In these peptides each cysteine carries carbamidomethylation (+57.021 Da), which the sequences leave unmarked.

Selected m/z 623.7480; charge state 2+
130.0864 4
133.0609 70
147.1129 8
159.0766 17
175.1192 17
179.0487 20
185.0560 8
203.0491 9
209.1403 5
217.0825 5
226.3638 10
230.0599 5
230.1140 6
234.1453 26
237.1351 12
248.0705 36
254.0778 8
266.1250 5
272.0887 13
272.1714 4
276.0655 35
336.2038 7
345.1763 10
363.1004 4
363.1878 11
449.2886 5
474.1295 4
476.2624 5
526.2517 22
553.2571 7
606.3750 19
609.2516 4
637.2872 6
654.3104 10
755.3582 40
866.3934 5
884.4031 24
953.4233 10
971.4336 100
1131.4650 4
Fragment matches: y1 = 147.1129 | y2 = 234.1453 | y3 = 363.1878 | y4 = 526.2517 | y5 = 654.3104 | y6 = 755.3582 | y7 = 884.4031 | y8 = 971.4336 | y9 = 1131.4650 | b2 = 276.0655 | b3 = 363.1004 | y1-NH3 = 130.0864 | y3-H2O = 345.1763 | y5-NH3 = 637.2872 | y7-H2O = 866.3934 | y8-H2O = 953.4233 | b4-H2O = 474.1295 | a2 = 248.0705 | internal SE = 217.0825 | internal TQ = 230.1140
Leading candidate: N[Deamidated]CSETQYESK (almost certain)
Calculated mass: 1245.4819 Da | Precursor error: -0.4 ppm | Share of listed intensity explained: 60% | Bonds covered: 9 of 9 | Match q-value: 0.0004 | Measured neutral mass: 1245.481 Da | Residues the ladder does not order: none

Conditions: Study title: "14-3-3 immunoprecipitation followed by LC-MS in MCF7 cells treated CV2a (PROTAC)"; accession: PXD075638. In terms of species, the sample is from Homo sapiens. Conditions of this sample: strain: MCF7; material: cells; extract: pan-14-3-3 immunoprecipitation. The digestion used trypsin. Instrument and fragmentation method: Orbitrap Exploris 480, HCD.